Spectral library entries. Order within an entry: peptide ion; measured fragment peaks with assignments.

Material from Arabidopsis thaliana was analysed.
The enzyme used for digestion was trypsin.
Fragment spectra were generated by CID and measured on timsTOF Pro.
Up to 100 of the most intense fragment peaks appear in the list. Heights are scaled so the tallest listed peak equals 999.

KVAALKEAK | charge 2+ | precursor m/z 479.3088
212.143	34	?
228.172	60	b2
327.246	80	?
328.177	76	?
344.225	54	?
347.191	136	y3
347.200	97	?
352.105	40	?
356.745	70	?
357.180	68	?
366.228	67	?
384.291	40	?
389.253	23	?
435.727	37	?
442.252	43	?
442.272	37	int ALKE
457.267	31	?
457.770	57	?
458.280	85	?
462.292	76	?
462.309	63	?
469.722	57	?
470.304	42	p-H2O 2+
470.693	37	?
470.773	52	?
470.807	99	p-NH3 2+
471.320	143	?
475.296	124	y4
483.300	37	?
483.338	31	b5
484.317	33	?
485.318	83	?
495.303	54	?
496.294	49	?
496.318	61	?
505.264	38	?
513.309	225	?
513.415	57	?
514.330	26	?
542.305	87	?
546.314	17	?
556.351	77	?
563.320	33	?
564.354	38	?
572.385	43	?
584.350	176	?
585.332	17	?
588.362	28	?
588.377	43	y5
588.402	57	?
588.535	37	?
594.366	24	?
594.405	45	b6-NH3
596.526	17	?
597.333	41	?
598.363	24	?
602.361	45	?
612.382	36	?
612.433	42	?
613.373	47	?
617.307	41	?
623.310	40	?
623.373	21	?
629.310	60	?
636.301	38	?
643.310	62	?
644.367	21	?
644.387	19	?
645.286	18	?
659.421	90	y6
671.393	21	?
681.311	38	?
683.465	54	?
684.313	47	?
685.385	23	?
697.359	46	?
700.404	52	?
712.432	59	y7-H2O
713.458	49	?
713.492	50	?
722.463	134	b7-H2O
722.497	80	?
724.442	19	?
730.455	999	y7
731.439	58	?
731.545	37	?
740.473	26	b7
741.489	31	?
761.407	23	?
780.341	19	?
811.413	33	?
811.522	124	b8
812.413	54	?
827.820	39	?
828.396	35	?
828.447	29	?
829.490	52	?
829.528	409	y8
840.495	41	?
957.622	869	p
Assignment confidence: 0.99

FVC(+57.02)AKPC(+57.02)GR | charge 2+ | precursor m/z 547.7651
221.106	37	?
240.136	95	?
251.104	53	?
273.135	77	?
276.177	82	?
331.151	61	?
354.126	143	?
361.632	59	?
377.182	96	?
378.210	77	?
379.153	73	?
385.189	49	?
387.206	34	?
390.160	99	?
394.194	107	?
409.183	59	?
417.222	57	?
438.777	28	?
443.299	66	?
467.242	62	?
469.281	149	?
469.315	52	?
470.252	95	?
473.206	33	?
474.240	78	y8 2+
478.217	30	b4
485.223	49	?
486.263	63	?
489.223	310	y4
489.241	122	?
490.244	197	?
491.294	106	?
492.210	115	?
492.266	68	?
495.749	131	?
496.219	67	?
496.297	153	?
503.248	57	?
505.279	146	?
509.082	63	?
517.788	91	?
530.260	80	?
539.262	53	p-NH3 2+
541.275	35	?
565.181	28	?
565.347	87	?
570.333	52	?
578.219	44	?
588.207	53	?
590.213	83	?
591.329	75	?
592.288	78	?
606.384	95	?
617.327	271	y5
618.310	32	?
618.349	64	?
620.247	90	?
624.377	63	?
634.362	78	?
636.321	29	?
636.341	53	?
653.315	43	?
677.335	71	?
688.367	149	y6
689.464	45	?
690.102	30	?
690.386	32	?
693.391	61	?
699.324	54	?
702.294	62	?
706.295	39	?
707.326	52	?
708.252	30	?
712.453	52	?
723.270	58	?
733.657	40	?
734.354	77	?
754.255	63	?
766.370	186	?
766.391	66	?
767.425	75	?
776.405	53	?
789.409	35	?
792.425	57	?
793.355	63	?
797.402	66	?
812.526	81	?
844.420	49	?
848.395	795	y7
849.372	91	?
858.407	54	?
865.442	61	?
873.435	40	?
891.422	76	?
911.444	68	?
911.583	66	?
924.538	29	?
945.503	63	?
983.433	29	?
1095.563	999	?
Assignment confidence: 0.99

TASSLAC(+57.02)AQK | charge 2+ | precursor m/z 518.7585
233.128	71	?
270.150	59	?
271.154	105	?
275.169	81	y2
305.845	73	?
312.337	45	?
320.175	54	?
329.152	112	b4-H2O
329.182	95	y3-NH3
331.206	75	?
337.087	81	?
346.209	51	y3
346.225	121	?
346.676	151	?
371.685	52	?
374.155	61	?
383.189	71	?
415.215	97	?
417.715	54	?
423.728	76	?
429.264	46	?
430.239	46	?
432.248	81	a5
433.203	82	?
434.173	67	?
434.233	75	?
441.160	57	?
442.235	67	b5-H2O
442.249	120	?
452.262	81	?
453.243	65	?
454.211	131	?
459.230	73	y9-H2O 2+
460.245	45	b5
461.770	103	?
462.747	50	?
466.779	119	?
470.194	49	?
472.215	62	?
474.226	104	?
481.252	45	?
488.726	96	?
492.238	73	?
493.346	62	?
494.232	74	?
497.746	71	?
499.229	94	?
503.234	53	?
506.241	198	y4
506.254	110	?
510.252	71	p-NH3 2+
511.239	71	?
534.300	67	?
540.259	57	?
557.246	64	?
563.248	73	?
573.248	99	?
577.291	513	y5
578.278	169	?
584.272	57	?
591.263	64	?
605.317	61	?
613.231	50	?
618.278	52	?
642.388	53	?
647.367	66	?
658.283	79	?
658.320	82	?
665.330	49	?
673.305	44	b7-H2O
674.031	52	?
676.335	59	?
676.368	42	?
690.370	450	y6
701.334	53	?
703.360	51	?
706.321	43	?
710.448	74	?
725.297	52	?
734.329	44	?
736.354	52	?
748.211	47	?
776.272	55	?
777.339	55	?
777.399	748	y7
777.440	114	?
779.387	68	?
787.379	94	?
797.389	76	?
809.449	72	?
837.416	60	?
846.416	173	y8-H2O
864.440	999	y8
864.478	319	?
865.420	168	?
916.358	50	?
922.470	81	?
935.477	112	y9
1017.517	267	?
1036.495	229	?
Assignment confidence: 0.99